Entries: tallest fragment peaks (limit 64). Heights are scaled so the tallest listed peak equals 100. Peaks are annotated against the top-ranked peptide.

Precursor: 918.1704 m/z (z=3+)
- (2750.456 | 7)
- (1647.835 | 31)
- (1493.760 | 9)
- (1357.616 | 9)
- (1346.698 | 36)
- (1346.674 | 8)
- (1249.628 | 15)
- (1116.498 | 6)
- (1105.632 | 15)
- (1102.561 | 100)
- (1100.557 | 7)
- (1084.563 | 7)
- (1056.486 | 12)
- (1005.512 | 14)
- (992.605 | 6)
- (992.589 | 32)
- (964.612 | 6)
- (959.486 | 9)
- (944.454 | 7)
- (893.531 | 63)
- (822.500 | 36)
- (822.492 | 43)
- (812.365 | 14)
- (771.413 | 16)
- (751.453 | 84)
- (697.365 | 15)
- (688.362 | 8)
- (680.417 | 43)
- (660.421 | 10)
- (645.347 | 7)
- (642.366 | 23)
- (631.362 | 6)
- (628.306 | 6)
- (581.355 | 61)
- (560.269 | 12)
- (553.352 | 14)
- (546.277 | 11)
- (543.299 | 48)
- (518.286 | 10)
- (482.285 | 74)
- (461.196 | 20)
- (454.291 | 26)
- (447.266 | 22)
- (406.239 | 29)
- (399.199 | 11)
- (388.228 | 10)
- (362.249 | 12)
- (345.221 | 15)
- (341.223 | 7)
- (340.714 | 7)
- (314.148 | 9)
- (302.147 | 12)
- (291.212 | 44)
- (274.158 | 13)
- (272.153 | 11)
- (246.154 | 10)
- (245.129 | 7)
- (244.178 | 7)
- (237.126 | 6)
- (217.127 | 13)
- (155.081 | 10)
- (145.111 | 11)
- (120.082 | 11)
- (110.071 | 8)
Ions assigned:
110.071: Imm-H
120.082: Imm-F
145.111: whole tag
155.081: PG internal
245.129: FP internal
246.154: b1
272.153: y3 2+
291.212: y1
302.147: PGF internal
340.714: b5 2+
345.221: b2
388.228: y2-H2O
399.199: PGFP internal
406.239: y2
447.266: b8 2+
454.291: a3
482.285: b3
543.299: y3
553.352: b10 2+
560.269: PSFEV internal
581.355: b4
642.366: y4
680.417: b5
751.453: b6
771.413: y5
822.492: b7
893.531: b8
992.605: b9
1005.512: y7
1084.563: y8-H2O
1102.561: y8
1105.632: b20 2+
1249.628: y9
1346.698: y10
1493.760: y11
1647.835: y13
Top hit: [iTRAQ4plex]-TVHVVAAAVLPGFPFPSFEVHDK[iTRAQ4plex]
Conf.: very high, 99%
Modified residues: an iTRAQ 4-plex tag on the N-terminus and an iTRAQ 4-plex tag on K23
Error: -3.6 ppm
Bonds covered: 20 of 22
Residues the ladder does not order: P11-G12, S17-F18

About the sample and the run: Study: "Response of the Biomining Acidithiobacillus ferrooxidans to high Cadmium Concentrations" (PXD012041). Sample organism: Acidithiobacillus ferrooxidans ATCC 53993. Sample conditions: strain: ATCC 53993; material: cells; itraq mix: control (114), adapted to 100 mM CdSO4 (115), 60 min shock in 75 mM CdSO4 (116). Proteins were proteolysed with trypsin. MS instrument: TripleTOF 5600.